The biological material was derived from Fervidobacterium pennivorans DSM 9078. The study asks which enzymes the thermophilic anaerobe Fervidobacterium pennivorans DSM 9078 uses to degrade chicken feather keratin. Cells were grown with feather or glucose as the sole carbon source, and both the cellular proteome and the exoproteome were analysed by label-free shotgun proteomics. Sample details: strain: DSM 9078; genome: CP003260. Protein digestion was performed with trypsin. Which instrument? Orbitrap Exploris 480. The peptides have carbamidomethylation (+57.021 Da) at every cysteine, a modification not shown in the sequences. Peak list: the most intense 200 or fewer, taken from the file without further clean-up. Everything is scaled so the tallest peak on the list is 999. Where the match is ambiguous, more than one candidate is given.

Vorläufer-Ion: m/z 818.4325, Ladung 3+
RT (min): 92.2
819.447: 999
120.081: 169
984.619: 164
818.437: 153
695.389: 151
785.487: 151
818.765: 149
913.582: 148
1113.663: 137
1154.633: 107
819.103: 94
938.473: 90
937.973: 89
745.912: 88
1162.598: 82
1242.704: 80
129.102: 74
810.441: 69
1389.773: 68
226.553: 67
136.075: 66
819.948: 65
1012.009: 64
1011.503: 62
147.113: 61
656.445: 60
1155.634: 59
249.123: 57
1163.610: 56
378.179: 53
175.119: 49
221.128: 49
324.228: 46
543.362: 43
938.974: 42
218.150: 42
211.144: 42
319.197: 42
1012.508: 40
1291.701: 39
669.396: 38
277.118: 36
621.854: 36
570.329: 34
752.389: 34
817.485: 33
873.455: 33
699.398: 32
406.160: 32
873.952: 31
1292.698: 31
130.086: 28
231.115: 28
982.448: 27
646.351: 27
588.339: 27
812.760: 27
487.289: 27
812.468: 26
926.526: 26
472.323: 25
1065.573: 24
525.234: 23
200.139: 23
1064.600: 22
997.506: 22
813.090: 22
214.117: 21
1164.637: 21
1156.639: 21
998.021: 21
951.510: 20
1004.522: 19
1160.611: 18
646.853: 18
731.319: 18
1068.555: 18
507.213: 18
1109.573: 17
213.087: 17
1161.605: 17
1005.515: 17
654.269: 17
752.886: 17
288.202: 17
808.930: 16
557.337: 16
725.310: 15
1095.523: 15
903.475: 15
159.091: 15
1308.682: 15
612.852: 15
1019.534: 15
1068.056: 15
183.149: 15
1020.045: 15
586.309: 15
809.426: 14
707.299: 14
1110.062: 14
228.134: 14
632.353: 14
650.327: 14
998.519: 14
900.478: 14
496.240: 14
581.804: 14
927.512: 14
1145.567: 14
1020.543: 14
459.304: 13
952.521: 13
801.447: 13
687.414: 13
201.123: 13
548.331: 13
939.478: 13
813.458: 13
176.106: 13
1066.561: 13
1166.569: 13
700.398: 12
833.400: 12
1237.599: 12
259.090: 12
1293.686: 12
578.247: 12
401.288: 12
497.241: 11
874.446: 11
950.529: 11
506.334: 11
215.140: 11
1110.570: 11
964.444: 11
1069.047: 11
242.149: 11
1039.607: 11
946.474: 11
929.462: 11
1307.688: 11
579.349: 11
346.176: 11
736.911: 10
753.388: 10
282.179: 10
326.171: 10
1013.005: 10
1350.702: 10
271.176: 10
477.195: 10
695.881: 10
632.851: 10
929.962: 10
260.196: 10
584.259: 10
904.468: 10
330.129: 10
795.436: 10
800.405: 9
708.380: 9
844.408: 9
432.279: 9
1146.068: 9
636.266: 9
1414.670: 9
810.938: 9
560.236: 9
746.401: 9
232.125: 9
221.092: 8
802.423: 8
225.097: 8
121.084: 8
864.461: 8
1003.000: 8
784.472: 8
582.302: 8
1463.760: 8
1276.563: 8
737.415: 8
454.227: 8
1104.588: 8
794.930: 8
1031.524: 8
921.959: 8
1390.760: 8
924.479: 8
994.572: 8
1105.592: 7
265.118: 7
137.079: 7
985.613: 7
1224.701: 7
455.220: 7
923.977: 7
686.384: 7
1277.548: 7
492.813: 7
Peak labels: y1 (147.113) | y2 (218.150) | y3 (319.197) | y4 (432.279) | y5 (579.349) | y6 (708.380) | y8 (950.529) | y10 (1162.598) | y10++ (581.804) | y11++ (650.327) | y12 (1414.670) | b6 (586.309) | b7 (699.398) | b8 (812.468) | b9 (926.526) | b10 (1039.607) | b11 (1154.633) | b12 (1291.701) | b12++ (646.351) | b14++ (752.389) | b15++ (808.930) | b16++ (873.455) | b17++ (937.973) | b18++ (1011.503) | b19++ (1068.056) | y1-H2O (129.102) | y1-NH3 (130.086) | y2-H2O (200.139) | y2-NH3 (201.123) | y10-NH3 (1145.567) | y18-H2O++ (1019.534) | b15-NH3++ (800.405) | b16-H2O++ (864.461) | b17-NH3++ (929.462) | b18-NH3++ (1003.000) | b20-H2O++ (1109.573) | prec-NH3+++ (812.760) | prec+++ (818.437) | int. GAL (242.149) | int. PDI (326.171) | int. EEF (406.160) | int. PDIEE (584.259) | int. PDIEEF (731.319) | imm F (120.081) | imm F isotope (121.084) | y10++ isotope (582.302) | b12++ isotope (646.853) | b7 isotope (700.398) | b14++ isotope (752.886) | b14++ 2nd isotope (753.388) | b15++ isotope (809.426) | prec-NH3+++ isotope (813.090) | prec+++ isotope (818.765) | prec+++ 2nd isotope (819.103) | b16++ isotope (873.952) | b17-NH3++ isotope (929.962) | b17++ isotope (938.473) | b17++ 2nd isotope (938.974) | b17++ 3rd isotope (939.478) | b18++ isotope (1012.009) | b18++ 2nd isotope (1012.508) | b18++ 3rd isotope (1013.005) | y18-H2O++ isotope (1020.045) | y18-H2O++ 2nd isotope (1020.543) | b19++ isotope (1068.555) | b11 isotope (1155.634) | b11 2nd isotope (1156.639) | y10 isotope (1163.610) | b12 isotope (1292.698)
Candidates:
#1 RGALMGILNIDHPDIEEFITAK	99%
PTMs: none; Formula: C109H177N29O33S; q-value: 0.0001; Protein's organism: Fervidobacterium pennivorans; Residues whose order the peaks leave open: R1-G6, P13-D14